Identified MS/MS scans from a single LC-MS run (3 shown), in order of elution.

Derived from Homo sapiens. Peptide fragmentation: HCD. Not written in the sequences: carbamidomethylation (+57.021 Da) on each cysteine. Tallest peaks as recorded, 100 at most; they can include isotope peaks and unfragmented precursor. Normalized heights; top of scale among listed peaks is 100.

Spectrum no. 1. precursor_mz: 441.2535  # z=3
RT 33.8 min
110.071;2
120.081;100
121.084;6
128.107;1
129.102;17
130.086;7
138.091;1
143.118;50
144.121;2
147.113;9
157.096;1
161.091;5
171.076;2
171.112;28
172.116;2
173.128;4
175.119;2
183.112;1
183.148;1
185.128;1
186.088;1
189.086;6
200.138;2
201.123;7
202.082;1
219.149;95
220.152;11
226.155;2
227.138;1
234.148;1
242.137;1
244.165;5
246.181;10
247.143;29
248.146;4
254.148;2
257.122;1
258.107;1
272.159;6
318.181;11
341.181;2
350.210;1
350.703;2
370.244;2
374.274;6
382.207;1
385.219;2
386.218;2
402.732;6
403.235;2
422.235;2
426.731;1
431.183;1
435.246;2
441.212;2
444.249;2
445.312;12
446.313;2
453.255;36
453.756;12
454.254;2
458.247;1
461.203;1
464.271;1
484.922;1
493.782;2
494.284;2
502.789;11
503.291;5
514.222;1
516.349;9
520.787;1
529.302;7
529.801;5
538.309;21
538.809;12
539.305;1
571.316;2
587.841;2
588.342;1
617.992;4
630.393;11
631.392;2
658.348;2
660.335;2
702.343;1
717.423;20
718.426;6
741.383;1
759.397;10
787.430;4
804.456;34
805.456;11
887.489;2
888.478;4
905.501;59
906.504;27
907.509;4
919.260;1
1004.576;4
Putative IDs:
#1 FVAVTSSN[Deamidated]AAKLL (prob. 90%)
Bonds covered: 7 of 12
Source protein: Dihydropyrimidinase-related protein 5 (DPYSL5, Q9BPU6)
Position in protein: 373-385
Taxon: Homo sapiens
Marked peaks:
ion	m/z
imm. F	120.081
a2	219.149
y9	905.501
y9^2	453.255
y8	804.456
b2	247.143
y9 13C	906.504
y11^2	538.309
y7	717.423
y11^2 13C	538.809
y9^2 13C	453.756
y10^2	502.789
a2 13C	220.152
y6	630.393
b3	318.181
y8 13C	805.456
y11-18^2	529.302
imm. F 13C	121.084
y8^2	402.732
y7 13C	718.426
y11-18^2 13C	529.801
y10^2 13C	503.291
y9 13C2	907.509
y8-17	787.430
y10	1004.576
b2 13C	248.146
y9-17	888.478
y9-18^2	444.249
parent-18^3	435.246
y12^2	587.841
y10-18^2	493.782
y6 13C	631.392
y10-18^2 13C	494.284
y9-18	887.489
y8^2 13C	403.235
y9^2 13C2	454.254
y7-17^2	350.703
y12^2 13C	588.342
y7-18^2	350.210

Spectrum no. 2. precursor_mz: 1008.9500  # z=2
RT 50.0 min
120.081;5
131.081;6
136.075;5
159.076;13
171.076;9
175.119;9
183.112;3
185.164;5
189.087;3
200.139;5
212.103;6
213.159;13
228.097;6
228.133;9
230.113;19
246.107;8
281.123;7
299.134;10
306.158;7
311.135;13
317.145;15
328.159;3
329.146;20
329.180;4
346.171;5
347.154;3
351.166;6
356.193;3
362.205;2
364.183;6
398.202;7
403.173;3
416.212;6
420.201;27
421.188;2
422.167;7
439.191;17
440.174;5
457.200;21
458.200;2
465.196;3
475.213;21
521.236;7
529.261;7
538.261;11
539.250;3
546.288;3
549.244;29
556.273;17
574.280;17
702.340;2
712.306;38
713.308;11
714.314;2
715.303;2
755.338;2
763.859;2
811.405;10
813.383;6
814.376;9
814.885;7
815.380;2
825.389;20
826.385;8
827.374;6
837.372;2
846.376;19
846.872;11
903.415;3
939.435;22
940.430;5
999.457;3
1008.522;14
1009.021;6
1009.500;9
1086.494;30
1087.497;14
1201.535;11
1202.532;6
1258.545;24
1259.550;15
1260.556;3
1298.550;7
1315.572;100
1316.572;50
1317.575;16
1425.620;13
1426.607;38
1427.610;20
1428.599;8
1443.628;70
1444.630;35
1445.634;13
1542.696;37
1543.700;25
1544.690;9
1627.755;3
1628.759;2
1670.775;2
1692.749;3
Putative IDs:
#1 SASTQVQGGDFNLYENMR (prob. 90%)
Bonds covered: 16 of 17
Source protein: Dihydropyrimidinase-related protein 5 (DPYSL5, Q9BPU6)
Position in protein: 414-431
Taxon: Homo sapiens
Marked peaks:
ion	m/z
y11	1315.572
y12	1443.628
y11 13C	1316.572
y5	712.306
y12-17	1426.607
y13	1542.696
y12 13C	1444.630
y8	1086.494
y4	549.244
y3	420.201
y13 13C	1543.700
y10	1258.545
y7	939.435
b5-18	457.200
b5	475.213
y6	825.389
b4-18	329.146
y12-17 13C	1427.610
int(TQ)	230.113
b6	574.280
b6-18	556.273
y11 13C2	1317.575
int(STQ)	317.145
y10 13C	1259.550
y8 13C	1087.497
b2	159.076
y12-18	1425.620
y12 13C2	1445.634
y5 13C	713.308
int(FNLY)	538.261
y9	1201.535
int(STQ-18)	299.134
y1	175.119
y13 13C2	1544.690
int(QV)	228.133
int(ST-18)	171.076
y6 13C	826.385
b3	246.107
y2	306.158
y11-17	1298.550
b3-18	228.097
int(STQV)	416.212
y9 13C	1202.532
y14-17^2	827.374
a2	131.081
int(TQ-18)	212.103
imm. Y	136.075
y7 13C	940.430
int(QV-28)	200.139
imm. F	120.081
int(TQV)	329.180
b4	347.154
int(ST)	189.087
a6	546.288
y10 13C2	1260.556
int(QVQ)	356.193
y3-17	403.173
b5-18 13C	458.200
y5 13C2	714.314
b7	702.340

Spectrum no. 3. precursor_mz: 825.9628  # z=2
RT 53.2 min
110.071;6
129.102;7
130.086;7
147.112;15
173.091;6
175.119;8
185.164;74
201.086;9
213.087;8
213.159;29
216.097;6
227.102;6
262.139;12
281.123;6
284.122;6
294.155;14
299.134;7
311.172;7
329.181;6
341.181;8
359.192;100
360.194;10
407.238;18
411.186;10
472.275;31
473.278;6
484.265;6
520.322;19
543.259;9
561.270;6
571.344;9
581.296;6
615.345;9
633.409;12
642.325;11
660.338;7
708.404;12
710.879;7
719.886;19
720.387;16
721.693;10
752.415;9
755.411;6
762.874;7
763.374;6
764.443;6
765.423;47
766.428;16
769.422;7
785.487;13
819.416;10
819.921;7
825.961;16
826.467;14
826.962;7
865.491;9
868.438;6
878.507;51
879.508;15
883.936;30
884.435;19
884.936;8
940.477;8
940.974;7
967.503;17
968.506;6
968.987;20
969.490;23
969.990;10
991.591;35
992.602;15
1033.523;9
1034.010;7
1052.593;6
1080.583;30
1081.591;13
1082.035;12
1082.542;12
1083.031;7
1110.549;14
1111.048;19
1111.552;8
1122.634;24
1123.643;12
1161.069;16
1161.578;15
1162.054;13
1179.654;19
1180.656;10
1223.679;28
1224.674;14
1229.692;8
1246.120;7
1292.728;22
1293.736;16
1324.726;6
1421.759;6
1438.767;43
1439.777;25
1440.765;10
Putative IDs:
#1 LVGGTTMIIGHVLPDK (prob. 99%)
Bonds covered: 14 of 15
Source protein: Dihydropyrimidinase-related protein 5 (DPYSL5, Q9BPU6)
Position in protein: 90-105
Taxon: Homo sapiens
Marked peaks:
ion	m/z
y3	359.192
a2	185.164
y8	878.507
y7	765.423
y14	1438.767
y9	991.591
y4	472.275
b11	1080.583
b2	213.159
y11	1223.679
y14 13C	1439.777
y10	1122.634
b13	1292.728
b12	1179.654
y14^2	719.886
int(IGHV)	407.238
parent^2	825.961
y7 13C	766.428
y14^2 13C	720.387
b13 13C	1293.736
y9 13C	992.602
y1	147.112
y8 13C	879.508
parent^2 13C	826.467
y11 13C	1224.674
int(GHV)	294.155
b11 13C	1081.591
y6	708.404
y10 13C	1123.643
y2	262.139
b7-18	642.325
y3 13C	360.194
b12 13C	1180.656
y5	571.344
int(PD)	213.087
y3-18	341.181
y14-18^2	710.879
y15^2	769.422
y1-18	129.102
y1-17	130.086
b7	660.338
parent^2 13C2	826.962
imm. H	110.071
y12	1324.726
int(GGT)	216.097
y4 13C	473.278
b8-18	755.411
a11	1052.593